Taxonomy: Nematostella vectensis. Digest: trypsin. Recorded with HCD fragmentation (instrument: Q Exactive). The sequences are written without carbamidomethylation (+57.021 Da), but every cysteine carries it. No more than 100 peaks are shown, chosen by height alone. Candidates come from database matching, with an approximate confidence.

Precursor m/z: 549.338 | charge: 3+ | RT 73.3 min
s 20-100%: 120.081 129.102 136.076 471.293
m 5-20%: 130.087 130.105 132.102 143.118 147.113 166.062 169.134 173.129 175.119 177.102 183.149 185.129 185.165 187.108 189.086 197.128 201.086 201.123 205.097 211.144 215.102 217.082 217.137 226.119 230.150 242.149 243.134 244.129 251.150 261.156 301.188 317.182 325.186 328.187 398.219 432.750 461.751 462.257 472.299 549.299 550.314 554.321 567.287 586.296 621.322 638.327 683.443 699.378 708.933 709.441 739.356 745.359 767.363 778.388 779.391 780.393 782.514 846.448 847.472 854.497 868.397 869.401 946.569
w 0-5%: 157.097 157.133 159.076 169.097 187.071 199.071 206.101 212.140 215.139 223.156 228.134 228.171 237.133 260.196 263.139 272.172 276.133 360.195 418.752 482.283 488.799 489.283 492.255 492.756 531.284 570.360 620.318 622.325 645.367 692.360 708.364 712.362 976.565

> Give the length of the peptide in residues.
A total of 15 residues.

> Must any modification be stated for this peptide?
The answer is no.

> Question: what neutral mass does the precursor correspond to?
In daltons, 1644.992, from (m/z − 1.00728) × 3.

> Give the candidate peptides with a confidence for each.
TKDVLIGHVLVPLNK [high, 99%]

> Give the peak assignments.
147.113 = y(1), 261.156 = y(2), 471.293 = y(4), 570.360 = y(5), 683.443 = y(6), 782.514 = y(7), 488.799 = y(9)++, 708.933 = y(13)++, 230.150 = b(2), 432.750 = b(8)++, 482.283 = b(9)++, 129.102 = y(1)-H2O, 130.087 = y(1)-NH3, 244.129 = y(2)-NH3, 212.140 = b(2)-H2O, 847.472 = b(8)-NH3, 317.182 = a(3), 130.105 = y(1)-H2O isotope, 472.299 = y(4) isotope, 709.441 = y(13)++ isotope

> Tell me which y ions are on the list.
y1, y2, y4, y5, y6, y7, y9 and y13.